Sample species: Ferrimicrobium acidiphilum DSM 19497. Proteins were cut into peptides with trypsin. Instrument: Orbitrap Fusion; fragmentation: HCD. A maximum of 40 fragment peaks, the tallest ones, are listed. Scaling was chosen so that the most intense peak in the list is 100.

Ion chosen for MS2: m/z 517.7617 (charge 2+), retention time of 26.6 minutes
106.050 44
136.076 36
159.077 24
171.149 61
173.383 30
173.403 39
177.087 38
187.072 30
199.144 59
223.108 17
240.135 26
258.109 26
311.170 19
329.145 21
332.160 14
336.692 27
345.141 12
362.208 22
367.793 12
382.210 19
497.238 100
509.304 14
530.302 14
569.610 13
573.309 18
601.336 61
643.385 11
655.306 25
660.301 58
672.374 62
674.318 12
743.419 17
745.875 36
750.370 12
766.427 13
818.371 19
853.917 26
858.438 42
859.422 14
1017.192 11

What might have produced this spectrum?
VVYPAAAADAS
ID confidence: 99%
Also possible: none in contention

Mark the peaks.
ion	m/z
internal-PAAAAD	497.238
b7	672.374
a2	171.149
b6	601.336
b2	199.144
y1	106.050
b9	858.438
y2	177.087
imm Y	136.076
internal-AD	187.072
internal-PAA	240.135
internal-AAD	258.109
y8-H2O	655.306
y2-H2O	159.077
b3	362.208
internal-AAAD	329.145
y9-H2O	818.371
internal-PAAAA	382.210
internal-PAAA	311.170
b8	743.419
internal-YPA	332.160
b5	530.302
y4-H2O	345.141

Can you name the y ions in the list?
y1 and y2.

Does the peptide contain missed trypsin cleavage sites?
No site was missed.

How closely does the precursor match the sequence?
theoretical_mz=517.7613; error=+0.8 ppm.